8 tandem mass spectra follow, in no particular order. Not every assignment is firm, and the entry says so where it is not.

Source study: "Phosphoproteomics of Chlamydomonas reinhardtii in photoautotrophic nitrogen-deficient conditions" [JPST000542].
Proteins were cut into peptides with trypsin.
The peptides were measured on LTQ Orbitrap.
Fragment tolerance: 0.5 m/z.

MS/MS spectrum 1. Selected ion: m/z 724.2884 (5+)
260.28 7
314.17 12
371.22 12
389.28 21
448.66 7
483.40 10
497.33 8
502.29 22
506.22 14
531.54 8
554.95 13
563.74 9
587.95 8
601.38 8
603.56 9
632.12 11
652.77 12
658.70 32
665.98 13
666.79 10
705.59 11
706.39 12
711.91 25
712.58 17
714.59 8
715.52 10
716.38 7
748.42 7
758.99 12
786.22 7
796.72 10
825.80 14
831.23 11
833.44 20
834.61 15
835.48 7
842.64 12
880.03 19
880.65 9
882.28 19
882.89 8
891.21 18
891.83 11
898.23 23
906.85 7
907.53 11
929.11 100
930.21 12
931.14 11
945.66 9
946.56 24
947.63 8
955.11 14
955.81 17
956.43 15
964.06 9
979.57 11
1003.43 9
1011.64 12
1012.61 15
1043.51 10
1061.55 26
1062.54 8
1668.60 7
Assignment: not identified

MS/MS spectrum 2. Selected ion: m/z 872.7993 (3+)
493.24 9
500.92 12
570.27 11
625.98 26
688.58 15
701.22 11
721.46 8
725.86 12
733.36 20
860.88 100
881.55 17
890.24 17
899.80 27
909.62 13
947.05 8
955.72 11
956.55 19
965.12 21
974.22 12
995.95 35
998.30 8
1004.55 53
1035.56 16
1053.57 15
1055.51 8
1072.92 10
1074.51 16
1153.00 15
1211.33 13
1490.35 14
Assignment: TS[+79.9663]LGGLPLPPLPAGLVYTTPTPAFR
Confidence: 0.50
Other possibilities: T[+79.9663]SLGGLPLPPLPAGLVYTTPTPAFR - 0.35
Assigned peaks (best match):
m/z 1053.57: y9
m/z 899.80: y17(2+)
m/z 1004.55: y19(2+)
m/z 1035.56: y9-H2O
m/z 947.05: y18-H2O(2+)
m/z 721.46: b8-H3PO4
m/z 688.58: y6 or y13-H2O(2+)
m/z 733.36: b15(2+) or b16-H3PO4(2+)
m/z 995.95: y19-H2O(2+) or y19-NH3(2+)

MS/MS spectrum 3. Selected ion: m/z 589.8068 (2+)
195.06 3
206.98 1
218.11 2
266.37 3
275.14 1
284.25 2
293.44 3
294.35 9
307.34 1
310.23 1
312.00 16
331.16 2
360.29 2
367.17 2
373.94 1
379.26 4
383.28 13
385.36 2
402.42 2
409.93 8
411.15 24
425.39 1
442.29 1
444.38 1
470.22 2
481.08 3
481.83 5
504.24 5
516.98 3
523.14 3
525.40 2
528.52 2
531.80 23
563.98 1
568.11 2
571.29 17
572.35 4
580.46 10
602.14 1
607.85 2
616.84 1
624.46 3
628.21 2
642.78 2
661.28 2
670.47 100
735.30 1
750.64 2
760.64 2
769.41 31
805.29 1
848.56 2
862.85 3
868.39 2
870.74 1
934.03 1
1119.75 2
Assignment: [+42.0106]-S[+79.9663]TVVPELLAK
Confidence: 0.60
Other possibilities: [+42.0106]-ST[+79.9663]VVPELLAK - 0.40
Assigned peaks (best match):
m/z 218.11: y2
m/z 331.16: y3
m/z 670.47: y6
m/z 769.41: y7
m/z 385.36: y7(2+)
m/z 868.39: y8
m/z 409.93: b3
m/z 312.00: b3-H3PO4
m/z 411.15: b4-H3PO4
m/z 481.08: a4
m/z 580.46: precursor-H2O(2+)

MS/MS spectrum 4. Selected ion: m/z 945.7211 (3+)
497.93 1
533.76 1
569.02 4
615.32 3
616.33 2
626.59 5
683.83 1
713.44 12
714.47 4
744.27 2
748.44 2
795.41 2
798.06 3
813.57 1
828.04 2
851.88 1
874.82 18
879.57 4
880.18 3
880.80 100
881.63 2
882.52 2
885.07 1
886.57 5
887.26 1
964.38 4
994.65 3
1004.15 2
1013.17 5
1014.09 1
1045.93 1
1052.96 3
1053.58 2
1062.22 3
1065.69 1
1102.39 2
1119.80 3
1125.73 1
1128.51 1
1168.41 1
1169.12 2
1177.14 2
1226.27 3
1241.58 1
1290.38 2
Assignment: GGAAKDDES[+79.9663]S[+79.9663]YVEDDAASGHPGALLSR
Confidence: 0.80
Other possibilities: GGAAKDDES[+79.9663]SY[+79.9663]VEDDAASGHPGALLSR - 0.15; GGAAKDDESS[+79.9663]Y[+79.9663]VEDDAASGHPGALLSR - 0.05
Assigned peaks (best match):
m/z 713.44: y7
m/z 994.65: y10
m/z 569.02: y12(2+)
m/z 626.59: y13(2+)
m/z 748.44: y15(2+)
m/z 798.06: y16(2+)
m/z 879.57: y17(2+)
m/z 1226.27: y22(2+)
m/z 615.32: b7
m/z 1177.14: y22-H3PO4(2+)
m/z 1013.17: b20-H3PO4(2+)
m/z 1052.96: b20-H2O(2+)
m/z 714.47: y7 isotope

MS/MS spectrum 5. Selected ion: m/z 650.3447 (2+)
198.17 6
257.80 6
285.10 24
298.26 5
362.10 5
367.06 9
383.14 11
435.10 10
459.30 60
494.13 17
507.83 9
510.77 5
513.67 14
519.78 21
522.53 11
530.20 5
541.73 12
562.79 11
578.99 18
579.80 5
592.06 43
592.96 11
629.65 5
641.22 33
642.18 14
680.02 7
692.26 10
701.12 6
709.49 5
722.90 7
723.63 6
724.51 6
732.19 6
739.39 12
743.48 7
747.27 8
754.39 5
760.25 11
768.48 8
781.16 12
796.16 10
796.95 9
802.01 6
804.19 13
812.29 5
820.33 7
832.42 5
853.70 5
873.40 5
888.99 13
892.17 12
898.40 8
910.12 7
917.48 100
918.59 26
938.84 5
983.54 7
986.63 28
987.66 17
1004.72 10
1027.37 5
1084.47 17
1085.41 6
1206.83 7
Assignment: SKS[+79.9663]PPPLPVAAR
Confidence: 0.80
Other possibilities: S[+79.9663]KSPPPLPVAAR - 0.15
Assigned peaks (best match):
m/z 362.10: y7(2+)
m/z 820.33: y8
m/z 917.48: y9
m/z 459.30: y9(2+)
m/z 1084.47: y10
m/z 383.14: b3
m/z 983.54: b9
m/z 986.63: y10-H3PO4
m/z 198.17: b2-H2O
m/z 285.10: b3-H3PO4
m/z 1027.37: b11-H3PO4
m/z 641.22: precursor-H2O(2+)
m/z 918.59: y9 isotope
m/z 987.66: y10-H3PO4 isotope
m/z 1085.41: y10 isotope

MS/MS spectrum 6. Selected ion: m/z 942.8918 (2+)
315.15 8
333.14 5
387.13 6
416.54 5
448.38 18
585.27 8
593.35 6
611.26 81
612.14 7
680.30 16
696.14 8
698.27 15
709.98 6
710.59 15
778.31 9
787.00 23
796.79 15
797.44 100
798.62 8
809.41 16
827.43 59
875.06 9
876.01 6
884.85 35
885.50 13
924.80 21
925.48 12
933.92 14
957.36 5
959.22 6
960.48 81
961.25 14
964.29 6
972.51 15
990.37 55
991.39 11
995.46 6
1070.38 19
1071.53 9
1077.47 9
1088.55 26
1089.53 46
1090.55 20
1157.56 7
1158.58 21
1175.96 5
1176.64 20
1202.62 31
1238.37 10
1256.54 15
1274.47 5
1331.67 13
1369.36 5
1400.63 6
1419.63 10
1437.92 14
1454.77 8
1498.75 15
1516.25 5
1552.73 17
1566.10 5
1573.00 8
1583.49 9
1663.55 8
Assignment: LTGDS[+79.9663]ELEYSVYDEGK
Confidence: 0.85
Other possibilities: LT[+79.9663]GDSELEYSVYDEGK - 0.15
Assigned peaks (best match):
m/z 333.14: y3
m/z 448.38: y4
m/z 611.26: y5
m/z 710.59: y6
m/z 797.44: y7
m/z 960.48: y8
m/z 1089.53: y9
m/z 1202.62: y10
m/z 1331.67: y11
m/z 1498.75: y12
m/z 387.13: b4
m/z 925.48: b8
m/z 1088.55: b9
m/z 1274.47: b11
m/z 1437.92: b12
m/z 1552.73: b13
m/z 315.15: y3-H2O
m/z 593.35: y5-H2O
m/z 1400.63: y12-H3PO4
m/z 787.00: y14-H3PO4(2+)
m/z 585.27: b6-H3PO4
m/z 698.27: b7-H3PO4
m/z 778.31: b7-H2O
m/z 827.43: b8-H3PO4
m/z 990.37: b9-H3PO4
m/z 1070.38: b9-H2O
m/z 1077.47: b10-H3PO4
m/z 1157.56: b10-H2O
m/z 1176.64: b11-H3PO4
m/z 1256.54: b11-H2O
m/z 1419.63: b12-H2O
m/z 1454.77: b13-H3PO4
m/z 933.92: precursor-H2O(2+)
m/z 612.14: y5 isotope
m/z 798.62: y7 isotope
m/z 991.39: b9-H3PO4 isotope
m/z 1071.53: b9-H2O isotope
m/z 1090.55: y9 isotope

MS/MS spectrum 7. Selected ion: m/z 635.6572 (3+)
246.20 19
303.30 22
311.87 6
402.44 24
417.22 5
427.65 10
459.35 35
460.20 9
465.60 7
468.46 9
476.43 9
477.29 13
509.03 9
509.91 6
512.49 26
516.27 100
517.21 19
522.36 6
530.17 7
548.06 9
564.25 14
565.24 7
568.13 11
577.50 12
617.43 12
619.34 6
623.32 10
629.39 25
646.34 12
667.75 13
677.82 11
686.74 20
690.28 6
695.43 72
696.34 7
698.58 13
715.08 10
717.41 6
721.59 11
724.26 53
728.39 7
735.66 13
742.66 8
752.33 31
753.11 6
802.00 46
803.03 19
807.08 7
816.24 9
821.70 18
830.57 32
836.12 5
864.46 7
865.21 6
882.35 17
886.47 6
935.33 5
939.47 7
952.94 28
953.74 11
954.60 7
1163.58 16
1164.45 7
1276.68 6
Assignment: NSVGS[+79.9663]NSGVAPLLLGGVGAR
Confidence: 0.50
Other possibilities: NSVGSNS[+79.9663]GVAPLLLGGVGAR - 0.25; NS[+79.9663]VGSNSGVAPLLLGGVGAR - 0.20
Assigned peaks (best match):
m/z 246.20: y2
m/z 303.30: y3
m/z 402.44: y4
m/z 459.35: y5
m/z 516.27: y6
m/z 629.39: y7
m/z 742.66: y8
m/z 512.49: y11(2+)
m/z 882.35: b9
m/z 1163.58: b12
m/z 1276.68: b13
m/z 695.43: b14(2+)
m/z 724.26: b15(2+)
m/z 752.33: b16(2+)
m/z 802.00: b17(2+)
m/z 830.57: b18(2+)
m/z 864.46: b9-H2O
m/z 935.33: b10-H2O
m/z 646.34: b14-H3PO4(2+)
m/z 715.08: b15-H2O(2+)
m/z 821.70: b18-H2O(2+)
m/z 468.46: b10-H2O(2+) or y10-NH3(2+)
m/z 460.20: y5 isotope
m/z 517.21: y6 isotope
m/z 1164.45: b12 isotope

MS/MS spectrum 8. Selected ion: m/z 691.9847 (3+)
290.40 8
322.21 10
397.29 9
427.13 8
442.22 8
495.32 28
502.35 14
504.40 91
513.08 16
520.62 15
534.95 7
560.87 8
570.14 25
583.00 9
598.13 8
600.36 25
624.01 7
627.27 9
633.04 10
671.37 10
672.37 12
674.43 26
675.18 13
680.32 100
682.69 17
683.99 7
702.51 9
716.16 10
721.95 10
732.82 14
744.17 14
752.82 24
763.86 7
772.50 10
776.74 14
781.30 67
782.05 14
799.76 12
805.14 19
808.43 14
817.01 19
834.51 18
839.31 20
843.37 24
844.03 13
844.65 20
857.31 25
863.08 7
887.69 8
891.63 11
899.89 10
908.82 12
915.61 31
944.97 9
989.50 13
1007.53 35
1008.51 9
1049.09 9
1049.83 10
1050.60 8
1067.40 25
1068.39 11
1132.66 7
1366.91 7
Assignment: DAALAAGTWPLPGYGS[+79.9663]GSFR
Confidence: 0.65
Other possibilities: DAALAAGTWPLPGYGSGS[+79.9663]FR - 0.25; DAALAAGTWPLPGY[+79.9663]GSGSFR - 0.10
Assigned peaks (best match):
m/z 322.21: y2
m/z 633.04: y5
m/z 427.13: y7(2+)
m/z 1007.53: y9
m/z 504.40: y9(2+)
m/z 560.87: y10(2+)
m/z 702.51: y12(2+)
m/z 752.82: y13(2+)
m/z 781.30: y14(2+)
m/z 817.01: y15(2+)
m/z 908.82: y17(2+)
m/z 442.22: b5
m/z 513.08: b6
m/z 570.14: b7
m/z 857.31: b9
m/z 1067.40: b11
m/z 583.00: b12(2+)
m/z 534.95: y5-H3PO4
m/z 843.37: y16-H2O(2+)
m/z 839.31: b9-H2O
m/z 683.99: b14-H2O(2+)
m/z 1008.51: y9 isotope
m/z 1068.39: b11 isotope